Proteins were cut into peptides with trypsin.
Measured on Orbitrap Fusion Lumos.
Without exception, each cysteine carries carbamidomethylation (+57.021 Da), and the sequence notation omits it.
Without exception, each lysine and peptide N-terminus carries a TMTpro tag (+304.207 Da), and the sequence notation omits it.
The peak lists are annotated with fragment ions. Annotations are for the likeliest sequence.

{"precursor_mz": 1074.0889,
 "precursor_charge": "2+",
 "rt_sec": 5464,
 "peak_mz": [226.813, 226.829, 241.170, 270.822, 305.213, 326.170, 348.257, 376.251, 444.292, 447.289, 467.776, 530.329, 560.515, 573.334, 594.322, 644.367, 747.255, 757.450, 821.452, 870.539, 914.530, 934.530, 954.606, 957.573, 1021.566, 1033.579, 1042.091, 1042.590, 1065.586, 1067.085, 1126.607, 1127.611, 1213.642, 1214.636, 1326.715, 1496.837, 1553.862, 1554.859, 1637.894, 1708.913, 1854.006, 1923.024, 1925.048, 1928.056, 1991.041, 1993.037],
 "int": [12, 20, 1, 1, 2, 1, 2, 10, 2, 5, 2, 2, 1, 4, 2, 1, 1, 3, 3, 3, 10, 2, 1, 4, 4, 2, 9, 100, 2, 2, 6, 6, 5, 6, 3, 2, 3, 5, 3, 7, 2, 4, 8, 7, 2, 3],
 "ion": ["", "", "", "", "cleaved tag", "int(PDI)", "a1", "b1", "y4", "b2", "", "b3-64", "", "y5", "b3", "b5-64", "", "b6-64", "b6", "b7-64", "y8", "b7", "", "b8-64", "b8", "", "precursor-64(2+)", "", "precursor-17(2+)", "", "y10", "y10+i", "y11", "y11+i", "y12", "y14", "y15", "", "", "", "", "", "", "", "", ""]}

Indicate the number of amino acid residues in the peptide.
Number of residues: 18.

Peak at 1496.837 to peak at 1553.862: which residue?
Observed difference: 57.025. Matching residue: glycine (G). Residue mass: 57.021.

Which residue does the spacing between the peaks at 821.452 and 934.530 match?
The distance between the peaks is 113.078, which fits the residue mass of leucine or isoleucine (L/I), 113.084.

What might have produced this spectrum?
AAM[+15.9949]GGLLSPDIVEEVLGR
ID confidence: 0.99
Alternatives: none found

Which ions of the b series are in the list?
b1, b2, b3, b6, b7 and b8.

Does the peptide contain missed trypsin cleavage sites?
None.

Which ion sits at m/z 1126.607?
The signal at m/z 1126.607 corresponds to y10, namely the last 10 residues (PDIVEEVLGR), charge 1+.

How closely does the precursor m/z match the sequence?
The error is +0.2 ppm relative to the theoretical m/z of 1074.0887.